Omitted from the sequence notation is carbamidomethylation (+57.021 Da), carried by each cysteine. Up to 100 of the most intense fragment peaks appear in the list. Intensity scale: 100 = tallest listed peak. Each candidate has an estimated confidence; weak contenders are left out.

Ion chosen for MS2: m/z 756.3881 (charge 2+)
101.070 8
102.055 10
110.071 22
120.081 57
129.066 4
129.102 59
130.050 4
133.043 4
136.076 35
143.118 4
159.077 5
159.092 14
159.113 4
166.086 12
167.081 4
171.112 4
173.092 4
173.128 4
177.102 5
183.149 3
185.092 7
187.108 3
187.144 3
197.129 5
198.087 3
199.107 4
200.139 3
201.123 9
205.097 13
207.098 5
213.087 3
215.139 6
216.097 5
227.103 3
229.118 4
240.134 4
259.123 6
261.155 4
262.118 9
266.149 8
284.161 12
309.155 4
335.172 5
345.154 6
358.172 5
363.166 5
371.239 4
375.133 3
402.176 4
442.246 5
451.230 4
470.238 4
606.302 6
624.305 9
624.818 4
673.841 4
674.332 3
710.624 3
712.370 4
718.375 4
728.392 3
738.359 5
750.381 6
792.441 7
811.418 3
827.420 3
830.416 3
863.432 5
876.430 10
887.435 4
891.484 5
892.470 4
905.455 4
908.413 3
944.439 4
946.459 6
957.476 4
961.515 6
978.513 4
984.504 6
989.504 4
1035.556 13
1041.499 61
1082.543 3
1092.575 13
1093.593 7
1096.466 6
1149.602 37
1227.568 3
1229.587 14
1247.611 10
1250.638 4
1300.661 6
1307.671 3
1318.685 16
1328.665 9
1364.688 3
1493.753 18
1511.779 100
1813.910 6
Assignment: FGGTGGGSVRIGSGGVF, 90%
Molecular formula: C66H102N20O21
Calculated monoisotopic mass: 1510.7528 Da
Cleavages seen: 11 of 16
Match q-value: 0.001
Source protein: Keratin, type I cytoskeletal 19 (Krt19, P19001)
Organism: Mus musculus
Order not fixed by the main ion series: G7-V9, G12-G15
Explained peaks:
166.086  y1
792.441  y8
1035.556  y11
1092.575  y12
1149.602  y13
1250.638  y14
1307.671  y15
1364.688  y16
205.097  b2
262.118  b3
363.166  b4
876.430  b10
989.504  b11
1247.611  b15
624.305  b15^2
673.841  b16^2
961.515  y10-NH3
674.332  y16-NH3^2
345.154  b4-H2O
402.176  b5-H2O
1229.587  b15-H2O
1328.665  b16-H2O
177.102  a2
335.172  a4
198.087  GGT-H2O internal
216.097  GGT internal
120.081  Imm-F
Looks chimeric with: PSVWPGPCRPVVC, 2+, precursor 755.87. Ions: b2 185.092, b3 284.161, b4 470.238, y8 944.439, y9 1041.499, y10 1227.568

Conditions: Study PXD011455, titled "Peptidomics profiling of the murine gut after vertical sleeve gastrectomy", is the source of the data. Species of origin: Mus musculus. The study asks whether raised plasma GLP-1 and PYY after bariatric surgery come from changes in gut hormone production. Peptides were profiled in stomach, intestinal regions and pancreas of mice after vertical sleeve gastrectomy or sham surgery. No protease was used to prepare these peptides. Instrument = Q Exactive.